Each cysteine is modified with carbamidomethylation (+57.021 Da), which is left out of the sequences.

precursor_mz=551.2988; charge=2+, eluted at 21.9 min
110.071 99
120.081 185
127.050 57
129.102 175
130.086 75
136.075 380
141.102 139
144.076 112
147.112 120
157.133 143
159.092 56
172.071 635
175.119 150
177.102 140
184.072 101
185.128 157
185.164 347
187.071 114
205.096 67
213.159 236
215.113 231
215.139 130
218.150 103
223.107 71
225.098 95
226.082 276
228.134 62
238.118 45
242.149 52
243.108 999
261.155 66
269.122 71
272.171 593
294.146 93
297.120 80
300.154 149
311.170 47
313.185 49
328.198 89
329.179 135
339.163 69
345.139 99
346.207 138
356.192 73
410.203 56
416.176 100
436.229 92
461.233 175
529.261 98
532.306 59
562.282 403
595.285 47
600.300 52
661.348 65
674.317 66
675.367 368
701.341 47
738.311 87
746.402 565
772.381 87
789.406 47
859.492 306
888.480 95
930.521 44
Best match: NGALAITDQAK
ID confidence: 0.99
Modifications: none
Formula: C46H80N14O17
Error: +0.4 ppm
Explained intensity: 59%
Bonds covered: 9 of 10
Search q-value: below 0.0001
Observed mass: 1100.583 Da
Residues the ladder does not order: N1-G2
Annotated peaks:
- y1-H2O+, 129.102
- y1-NH3+, 130.086
- a2+, 144.076
- y1+, 147.112
- internal AL-CO, 157.133
- b2+, 172.071
- internal AL, 185.128
- a3+, 215.113
- internal IT, 215.139
- y2+, 218.150
- b3-H2O+, 225.098
- b3-NH3+, 226.082
- internal GAL, 242.149
- b3+, 243.108
- internal GALA, 313.185
- y3-H2O+, 328.198
- y3-NH3+, 329.179
- b4-NH3+, 339.163
- internal TDQ, 345.139
- y3+, 346.207
- b4+, 356.192
- b5-NH3+, 410.203
- internal TDQA, 416.176
- y4+, 461.233
- y5+, 562.282
- y6+, 675.367
- y7+, 746.402
- y8+, 859.492
- y9+, 930.521

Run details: Digest: trypsin. Recorded with HCD fragmentation (instrument: Q Exactive).